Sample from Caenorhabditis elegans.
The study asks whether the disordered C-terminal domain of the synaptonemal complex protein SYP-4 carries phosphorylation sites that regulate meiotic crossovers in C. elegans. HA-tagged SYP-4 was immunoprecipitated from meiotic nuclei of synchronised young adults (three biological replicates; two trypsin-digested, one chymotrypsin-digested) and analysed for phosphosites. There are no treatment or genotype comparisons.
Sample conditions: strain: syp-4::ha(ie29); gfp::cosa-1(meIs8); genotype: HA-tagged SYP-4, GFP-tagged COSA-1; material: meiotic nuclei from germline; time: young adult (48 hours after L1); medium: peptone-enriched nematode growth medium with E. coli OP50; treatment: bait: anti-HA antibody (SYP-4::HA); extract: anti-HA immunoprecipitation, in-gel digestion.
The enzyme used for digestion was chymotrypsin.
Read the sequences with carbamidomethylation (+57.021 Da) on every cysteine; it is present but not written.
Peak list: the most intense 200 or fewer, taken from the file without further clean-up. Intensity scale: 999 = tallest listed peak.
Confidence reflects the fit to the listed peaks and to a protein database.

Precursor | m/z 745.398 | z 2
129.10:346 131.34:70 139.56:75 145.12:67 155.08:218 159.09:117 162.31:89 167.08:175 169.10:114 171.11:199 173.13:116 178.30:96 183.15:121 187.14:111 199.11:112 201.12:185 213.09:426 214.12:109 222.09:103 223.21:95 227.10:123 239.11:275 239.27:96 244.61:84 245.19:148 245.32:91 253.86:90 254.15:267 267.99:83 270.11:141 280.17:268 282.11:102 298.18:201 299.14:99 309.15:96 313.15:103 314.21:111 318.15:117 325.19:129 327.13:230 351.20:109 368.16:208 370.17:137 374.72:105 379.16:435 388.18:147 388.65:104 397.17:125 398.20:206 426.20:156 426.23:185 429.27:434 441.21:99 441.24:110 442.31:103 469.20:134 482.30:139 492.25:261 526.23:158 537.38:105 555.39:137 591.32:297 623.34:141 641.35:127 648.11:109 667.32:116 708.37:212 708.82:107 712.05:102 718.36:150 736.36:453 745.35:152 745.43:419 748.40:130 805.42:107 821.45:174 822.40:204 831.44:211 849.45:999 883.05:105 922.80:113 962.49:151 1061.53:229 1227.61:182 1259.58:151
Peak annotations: 245.19 is y(2); 429.27 is y(4); 641.35 is y(6); 239.11 is b(2); 368.16 is b(3); 469.20 is b(4); 526.23 is b(5); 736.36 is b(7); 849.45 is b(8); 1061.53 is b(10); 314.21 is y(3)-H2O; 623.34 is y(6)-H2O; 718.36 is b(7)-H2O; 831.44 is b(8)-H2O; 1227.61 is b(12)-H2O; 441.21 is a(4); 708.37 is a(7); 821.45 is a(8); 280.17 is internal PSL-H2O; 298.18 is internal PSL; 397.17 is internal PDPS
First choice: THETGPLLPDPSLL (prob. 0.99)
Mods: none
Molecular formula: C67H108N16O22
Intensity explained: 35%
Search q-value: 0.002
From protein: Non-specific serine/threonine protein kinase (CELE_F02E8.4, Q19122)
Organism: Caenorhabditis elegans
Order taken from the database: T1-H2, P6-L7, P9-D10, P11-S12